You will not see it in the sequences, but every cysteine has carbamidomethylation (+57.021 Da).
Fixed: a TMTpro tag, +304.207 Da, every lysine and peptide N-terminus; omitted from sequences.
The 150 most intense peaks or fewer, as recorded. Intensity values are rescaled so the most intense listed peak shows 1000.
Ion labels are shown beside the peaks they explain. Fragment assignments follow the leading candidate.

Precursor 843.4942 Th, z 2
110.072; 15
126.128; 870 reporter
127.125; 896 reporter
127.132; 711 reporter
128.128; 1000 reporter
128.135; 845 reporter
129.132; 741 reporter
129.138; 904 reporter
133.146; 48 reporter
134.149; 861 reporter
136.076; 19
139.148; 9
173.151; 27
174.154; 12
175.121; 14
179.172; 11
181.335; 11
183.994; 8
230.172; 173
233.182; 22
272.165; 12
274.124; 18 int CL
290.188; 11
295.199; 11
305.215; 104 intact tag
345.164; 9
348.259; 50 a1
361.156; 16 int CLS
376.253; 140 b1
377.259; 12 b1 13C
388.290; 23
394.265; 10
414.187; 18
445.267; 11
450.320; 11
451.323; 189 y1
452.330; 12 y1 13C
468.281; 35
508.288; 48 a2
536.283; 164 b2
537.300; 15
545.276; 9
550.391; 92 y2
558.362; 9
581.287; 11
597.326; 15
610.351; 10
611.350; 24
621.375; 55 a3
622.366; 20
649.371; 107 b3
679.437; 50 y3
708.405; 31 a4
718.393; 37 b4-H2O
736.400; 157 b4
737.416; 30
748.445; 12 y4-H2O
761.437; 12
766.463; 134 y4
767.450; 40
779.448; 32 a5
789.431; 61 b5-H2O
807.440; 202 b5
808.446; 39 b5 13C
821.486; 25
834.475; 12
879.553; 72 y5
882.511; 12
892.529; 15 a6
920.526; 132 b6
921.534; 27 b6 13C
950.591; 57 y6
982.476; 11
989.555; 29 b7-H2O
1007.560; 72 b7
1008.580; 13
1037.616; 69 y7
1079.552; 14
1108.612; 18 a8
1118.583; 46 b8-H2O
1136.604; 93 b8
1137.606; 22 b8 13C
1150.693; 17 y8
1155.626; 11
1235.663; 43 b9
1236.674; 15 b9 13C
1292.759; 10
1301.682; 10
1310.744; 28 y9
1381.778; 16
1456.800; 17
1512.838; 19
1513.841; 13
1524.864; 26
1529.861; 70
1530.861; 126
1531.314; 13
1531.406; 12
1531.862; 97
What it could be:
- ACLSALSEVK 99%
Formula: C61[13C]14H130N14[15N]4O22S; Precursor error: +3.5 ppm; Share of listed intensity explained: 89%; Backbone bonds with an ion: 9 of 9; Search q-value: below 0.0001; Precursor neutral mass: 1684.974 Da; Order taken from the database: none

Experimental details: Sample species: Mus musculus. The sample: material: medial prefrontal cortex. The peptides come from proteins digested with trypsin. Spectrometer: Orbitrap Fusion Lumos.